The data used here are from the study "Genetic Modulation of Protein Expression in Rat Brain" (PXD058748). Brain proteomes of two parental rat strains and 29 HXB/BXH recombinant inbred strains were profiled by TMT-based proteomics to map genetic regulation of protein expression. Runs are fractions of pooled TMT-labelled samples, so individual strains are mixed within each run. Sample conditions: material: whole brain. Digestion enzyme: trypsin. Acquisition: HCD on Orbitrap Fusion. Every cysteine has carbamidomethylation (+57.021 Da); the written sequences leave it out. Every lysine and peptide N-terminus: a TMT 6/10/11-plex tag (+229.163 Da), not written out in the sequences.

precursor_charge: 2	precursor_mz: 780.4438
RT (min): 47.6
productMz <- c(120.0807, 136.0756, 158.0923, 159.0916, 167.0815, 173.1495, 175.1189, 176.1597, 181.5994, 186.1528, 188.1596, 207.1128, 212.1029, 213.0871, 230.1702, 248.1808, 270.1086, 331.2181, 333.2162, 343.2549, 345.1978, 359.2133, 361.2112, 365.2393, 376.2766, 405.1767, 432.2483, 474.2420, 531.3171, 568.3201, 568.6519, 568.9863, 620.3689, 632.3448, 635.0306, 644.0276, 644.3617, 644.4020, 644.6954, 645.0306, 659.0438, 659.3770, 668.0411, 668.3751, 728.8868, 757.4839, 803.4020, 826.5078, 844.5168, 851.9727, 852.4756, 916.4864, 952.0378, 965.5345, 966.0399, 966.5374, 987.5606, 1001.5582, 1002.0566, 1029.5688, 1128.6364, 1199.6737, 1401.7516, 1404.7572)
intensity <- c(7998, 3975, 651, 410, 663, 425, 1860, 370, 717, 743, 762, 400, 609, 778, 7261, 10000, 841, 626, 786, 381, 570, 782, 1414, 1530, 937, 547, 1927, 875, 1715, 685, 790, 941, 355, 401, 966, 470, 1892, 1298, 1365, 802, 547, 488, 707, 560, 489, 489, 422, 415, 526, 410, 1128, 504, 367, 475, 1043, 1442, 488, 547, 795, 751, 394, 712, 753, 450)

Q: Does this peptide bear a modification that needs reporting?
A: None to report.

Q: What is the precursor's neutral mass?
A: The neutral mass is 1558.873 Da, from (m/z − 1.00728) × 2.

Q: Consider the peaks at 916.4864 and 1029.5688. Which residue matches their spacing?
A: Difference 113.0824, in line with leucine or isoleucine (L/I) (residue mass 113.0841).

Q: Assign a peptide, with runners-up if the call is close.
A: MAVILSLEQGNR
How sure: near certain

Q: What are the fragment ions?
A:
158.0923	y1-NH3
175.1189	y1
230.1702	cleaved tag
333.2162	a1
361.2112	b1
432.2483	b2
474.2420	y4
531.3171	b3
644.4020	b4
757.4839	b5
803.4020	y7
826.5078	b6-H2O
844.5168	b6
916.4864	y8
1029.5688	y9
1128.6364	y10
1199.6737	y11

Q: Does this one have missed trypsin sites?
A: No site was missed.

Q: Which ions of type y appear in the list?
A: y1, y4, y7, y8, y9, y10 and y11.

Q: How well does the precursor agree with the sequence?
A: The calculated m/z is 780.4425, so the error is +1.7 ppm.

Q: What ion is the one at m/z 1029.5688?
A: The ion observed at m/z 1029.5688 is y9. It represents the last 9 residues (ILSLEQGNR), charge 1+.